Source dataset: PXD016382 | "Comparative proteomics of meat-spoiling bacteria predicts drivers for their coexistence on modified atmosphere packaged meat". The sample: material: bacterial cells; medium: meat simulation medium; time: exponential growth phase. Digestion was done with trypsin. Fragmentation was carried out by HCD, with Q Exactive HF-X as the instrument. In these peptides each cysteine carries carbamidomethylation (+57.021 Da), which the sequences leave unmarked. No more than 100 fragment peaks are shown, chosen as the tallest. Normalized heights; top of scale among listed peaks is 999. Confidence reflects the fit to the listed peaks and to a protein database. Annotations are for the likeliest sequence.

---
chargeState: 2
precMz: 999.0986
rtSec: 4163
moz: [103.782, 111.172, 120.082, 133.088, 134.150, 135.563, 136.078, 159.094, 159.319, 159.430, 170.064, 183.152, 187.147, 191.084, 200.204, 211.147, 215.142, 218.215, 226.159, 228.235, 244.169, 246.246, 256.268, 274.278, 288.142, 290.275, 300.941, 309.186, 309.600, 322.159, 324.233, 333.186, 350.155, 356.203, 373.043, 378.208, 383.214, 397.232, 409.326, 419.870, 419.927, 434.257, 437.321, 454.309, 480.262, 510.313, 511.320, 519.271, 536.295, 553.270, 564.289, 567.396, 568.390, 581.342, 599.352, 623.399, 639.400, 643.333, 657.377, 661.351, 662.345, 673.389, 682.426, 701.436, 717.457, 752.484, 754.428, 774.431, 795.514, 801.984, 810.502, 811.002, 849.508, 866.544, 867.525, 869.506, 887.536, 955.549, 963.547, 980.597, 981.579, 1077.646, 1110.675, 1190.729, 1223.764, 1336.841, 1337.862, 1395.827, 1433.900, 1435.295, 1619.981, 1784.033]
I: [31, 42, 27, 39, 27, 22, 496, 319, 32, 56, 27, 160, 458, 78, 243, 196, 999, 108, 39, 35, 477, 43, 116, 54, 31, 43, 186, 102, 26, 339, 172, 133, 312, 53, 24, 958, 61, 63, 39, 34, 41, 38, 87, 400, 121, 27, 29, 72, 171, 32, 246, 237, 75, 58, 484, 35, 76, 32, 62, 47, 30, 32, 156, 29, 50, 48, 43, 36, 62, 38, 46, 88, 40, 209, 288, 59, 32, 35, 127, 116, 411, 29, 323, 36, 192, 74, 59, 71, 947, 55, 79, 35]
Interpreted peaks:
ion	m/z
imm(Y)	136.08
imm(W)	159.09
int. PI-CO	183.15
a(2)	187.15
int. PI	211.15
b(2)	215.14
y(2)-H2O	226.16
y(2)	244.17
int. YW-CO	322.16
int. PII	324.23
int. YW	350.16
b(3)	378.21
int. WPI	397.23
int. PIIL	437.32
y(4)	454.31
int. WPII	510.31
a(4)	536.30
b(4)	564.29
y(5)	567.40
int. PIILMA	639.40
b(5)-H2O	643.33
b(5)	661.35
y(6)	682.43
y(13)(2+)	717.46
b(6)	774.43
y(7)	795.51
y(14)-NH3(2+)	801.98
y(14)(2+)	810.50
y(14)(2+)+i	811.00
y(8)	866.54
b(7)-H2O	869.51
y(10)	1110.68
y(11)	1223.76
y(12)	1336.84
y(13)	1433.90
y(14)	1619.98
Call: TIYWPIILMALDLPLPK
Estimated probability: 99%
Alternatives: none
Modified residues: none
Formula: C99H157N19O22S
Calculated monoisotopic mass: 1996.1471 Da
Error: +17.8 ppm
Bonds covered: 12 of 16
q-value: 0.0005
Protein: Methionine--tRNA ligase (metS, A0A1D2KGM5)
Location: 281-297
Neutral mass: 1996.183 Da
Residues whose order the peaks leave open: T1-I2, L8-M9, P14-L15, P16-K17